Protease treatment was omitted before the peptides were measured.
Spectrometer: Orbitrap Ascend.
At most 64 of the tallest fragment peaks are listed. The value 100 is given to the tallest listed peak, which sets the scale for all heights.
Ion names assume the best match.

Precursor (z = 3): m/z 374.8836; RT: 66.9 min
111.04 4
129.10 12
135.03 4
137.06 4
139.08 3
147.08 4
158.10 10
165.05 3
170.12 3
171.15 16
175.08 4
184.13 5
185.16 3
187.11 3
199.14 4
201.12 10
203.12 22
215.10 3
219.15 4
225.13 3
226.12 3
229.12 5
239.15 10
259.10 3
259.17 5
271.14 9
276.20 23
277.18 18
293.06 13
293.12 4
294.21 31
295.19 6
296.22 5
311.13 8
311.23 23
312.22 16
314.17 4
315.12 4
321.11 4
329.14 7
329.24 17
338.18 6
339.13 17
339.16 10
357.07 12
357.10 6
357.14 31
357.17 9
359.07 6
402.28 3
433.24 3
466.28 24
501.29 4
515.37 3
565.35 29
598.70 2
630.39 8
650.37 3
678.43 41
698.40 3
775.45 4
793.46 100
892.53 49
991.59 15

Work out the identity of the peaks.
y2 338.18
y3 466.28
y4 565.35
y5 678.43
y6 793.46
y7 892.53
y8 991.59
y3-17^2 225.13
y6-18 775.45
a2 203.12
int. VV-28 171.15
int. VD-28 187.11
int. VV 199.14
int. DL-28 201.12
int. VD 215.10
int. DL 229.12
int. VVD 314.17

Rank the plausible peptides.
- MVVDLVKRY, high, 99%